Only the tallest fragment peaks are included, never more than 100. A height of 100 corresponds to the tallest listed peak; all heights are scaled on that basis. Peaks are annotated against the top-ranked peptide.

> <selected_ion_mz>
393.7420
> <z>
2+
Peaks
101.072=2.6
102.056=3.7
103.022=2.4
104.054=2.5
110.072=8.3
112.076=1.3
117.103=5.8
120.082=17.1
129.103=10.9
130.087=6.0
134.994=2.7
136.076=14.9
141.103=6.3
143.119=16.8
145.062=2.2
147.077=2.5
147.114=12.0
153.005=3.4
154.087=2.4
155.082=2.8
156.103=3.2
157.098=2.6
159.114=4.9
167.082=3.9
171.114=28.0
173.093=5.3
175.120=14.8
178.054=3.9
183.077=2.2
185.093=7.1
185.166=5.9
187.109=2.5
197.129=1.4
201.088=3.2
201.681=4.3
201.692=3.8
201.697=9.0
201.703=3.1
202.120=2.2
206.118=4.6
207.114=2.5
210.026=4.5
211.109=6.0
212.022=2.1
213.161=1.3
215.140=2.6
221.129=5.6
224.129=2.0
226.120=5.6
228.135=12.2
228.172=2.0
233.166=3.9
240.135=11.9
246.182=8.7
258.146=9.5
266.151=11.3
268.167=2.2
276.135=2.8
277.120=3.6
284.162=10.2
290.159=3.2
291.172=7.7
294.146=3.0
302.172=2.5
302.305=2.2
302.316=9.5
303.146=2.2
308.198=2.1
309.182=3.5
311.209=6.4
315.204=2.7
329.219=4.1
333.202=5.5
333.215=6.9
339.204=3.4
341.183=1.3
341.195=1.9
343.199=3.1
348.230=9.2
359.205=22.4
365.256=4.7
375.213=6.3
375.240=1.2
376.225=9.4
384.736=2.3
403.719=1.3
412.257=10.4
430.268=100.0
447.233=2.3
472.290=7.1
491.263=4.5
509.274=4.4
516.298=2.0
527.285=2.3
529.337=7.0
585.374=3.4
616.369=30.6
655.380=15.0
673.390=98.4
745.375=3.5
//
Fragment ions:
147.11	y1 +K
246.18	y2 +V
333.22	y3 +S
430.27	y4 +P
529.34	y5 +V
616.37	y6 +S
673.39	y7 +G
171.11	b2 +LG
258.15	b3 +S
129.10	y1-H2O
130.09	y1-NH3
228.17	y2-H2O
315.20	y3-H2O
412.26	y4-H2O
655.38	y7-H2O
240.14	b3-H2O
339.20	b4-H2O
143.12	a2
384.74	p-H2O^2
145.06	int GS
157.10	int PS-CO
159.11	int SV-CO
167.08	int PS-H2O
185.09	int PS
187.11	int SV
197.13	int VP
266.15	int SVP-H2O
284.16	int SVP
341.18	int GSVP
Candidates:
1) LGSVPSVK	99%
Molecular formula: C35H63N9O11; Calculated monoisotopic mass: 785.4647 Da; Matched intensity: 56%; Bonds covered: 7 of 7; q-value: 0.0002; Precursor neutral mass: 785.469 Da

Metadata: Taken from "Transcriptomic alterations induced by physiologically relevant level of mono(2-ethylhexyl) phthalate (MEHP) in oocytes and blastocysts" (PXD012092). The sample analysed here came from Bos taurus. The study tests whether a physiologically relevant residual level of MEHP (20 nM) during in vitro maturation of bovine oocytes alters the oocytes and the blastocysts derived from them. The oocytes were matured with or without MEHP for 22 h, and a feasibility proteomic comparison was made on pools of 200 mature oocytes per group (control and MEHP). Sample details: material: in vitro matured oocytes (pool of 200). Protein digestion was performed with trypsin. What were the spectra measured on? Q Exactive.